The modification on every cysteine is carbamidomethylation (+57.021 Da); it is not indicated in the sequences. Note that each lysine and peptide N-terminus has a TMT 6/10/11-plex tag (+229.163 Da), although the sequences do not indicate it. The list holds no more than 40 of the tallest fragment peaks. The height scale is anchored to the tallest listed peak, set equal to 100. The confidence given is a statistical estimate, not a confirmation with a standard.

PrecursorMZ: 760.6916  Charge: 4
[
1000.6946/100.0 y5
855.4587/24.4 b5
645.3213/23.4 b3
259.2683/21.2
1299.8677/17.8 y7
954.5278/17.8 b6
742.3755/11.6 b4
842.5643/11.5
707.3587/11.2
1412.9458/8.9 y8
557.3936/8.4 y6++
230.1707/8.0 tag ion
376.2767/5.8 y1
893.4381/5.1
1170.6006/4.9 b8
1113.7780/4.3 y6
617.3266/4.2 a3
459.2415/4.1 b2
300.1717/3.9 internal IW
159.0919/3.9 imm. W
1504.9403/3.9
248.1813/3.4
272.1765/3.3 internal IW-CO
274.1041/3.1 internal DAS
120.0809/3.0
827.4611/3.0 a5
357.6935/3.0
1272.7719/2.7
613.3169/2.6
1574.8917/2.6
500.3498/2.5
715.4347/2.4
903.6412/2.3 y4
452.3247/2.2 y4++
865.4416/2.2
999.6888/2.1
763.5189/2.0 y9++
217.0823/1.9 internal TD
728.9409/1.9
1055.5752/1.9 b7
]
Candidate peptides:
1) DNWPIVTDASGEIIWIPGLKK (near certain)
Mods: only the fixed ones; Precursor error: -1.3 ppm; Cleavages seen: 14 of 20; Source protein: tRNA(Ile)-lysidine synthase (tilS, P37563); Location: 422-442; Measured neutral mass: 3038.737 Da

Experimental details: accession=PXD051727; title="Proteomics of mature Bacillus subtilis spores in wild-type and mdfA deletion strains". Sample origin: Bacillus subtilis PY79. Sample details: strain: PY79; material: mature spores; extract: high pH reversed-phase peptide fraction; fraction: 7. The proteins were cleaved with trypsin. Run on Orbitrap Fusion.